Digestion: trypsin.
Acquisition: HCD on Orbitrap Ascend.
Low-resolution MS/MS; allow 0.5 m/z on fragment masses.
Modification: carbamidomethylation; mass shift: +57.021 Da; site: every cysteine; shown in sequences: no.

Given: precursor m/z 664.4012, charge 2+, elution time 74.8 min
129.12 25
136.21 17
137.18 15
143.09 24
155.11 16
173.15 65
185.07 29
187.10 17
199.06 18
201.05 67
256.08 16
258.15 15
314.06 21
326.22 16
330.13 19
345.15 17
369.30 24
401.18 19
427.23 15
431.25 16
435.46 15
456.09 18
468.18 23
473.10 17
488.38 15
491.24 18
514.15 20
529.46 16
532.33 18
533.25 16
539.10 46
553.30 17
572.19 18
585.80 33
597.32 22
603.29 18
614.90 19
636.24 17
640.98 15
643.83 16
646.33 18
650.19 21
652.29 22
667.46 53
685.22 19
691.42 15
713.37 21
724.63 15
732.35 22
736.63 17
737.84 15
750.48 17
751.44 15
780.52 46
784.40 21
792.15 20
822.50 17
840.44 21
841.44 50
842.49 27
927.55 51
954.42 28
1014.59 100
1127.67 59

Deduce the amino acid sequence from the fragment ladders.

Taking the precursor at m/z 664.4012 with its charge of 2+, we get a neutral mass of 1326.788 Da.

Beginning at water plus a proton (19.018), read the y ions from the C-terminus:
y? 185.07: +166.05 = a gap (residues unknown)
y? 256.08: +71.01 = A
y? 369.30: +113.22 = L/I
y? 468.18: +98.88 = V
y? 539.10: +70.92 = A
y? 667.46: +128.36 = K/Q
y? 780.52: +113.06 = L/I
y? 927.55: +147.03 = F
y? 1014.59: +87.04 = S
y? 1127.67: +113.08 = L/I
Last y ion to whole peptide (MH+): 200.13 = a gap, perhaps A + E, or L/I + S, or T + V

b ladder (N-terminus first), start = proton (1.007):
b2 201.05: +200.04 = a gap, perhaps A + E, or L/I + S, or T + V
b3 314.06: +113.01 = L/I
b4 401.18: +87.12 = S

Sequence with mass gaps: [gap 200.04]LSFL(K/Q)AVLA[gap 166.05]. Read L as L or I.

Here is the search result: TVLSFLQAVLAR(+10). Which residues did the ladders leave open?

200.04: TV, 200.116 by calculation
166.05: R(+10), 166.109 by calculation
Peptide mass: 1326.790 Da (calculated).

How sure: 99%
Assigned peaks: 173.15 = a2, 185.07 = y1, 201.05 = b2, 256.08 = y2, 314.06 = b3, 369.30 = y3, 401.18 = b4, 468.18 = y4, 539.10 = y5, 667.46 = y6, 780.52 = y7, 927.55 = y8, 1014.59 = y9, 1127.67 = y10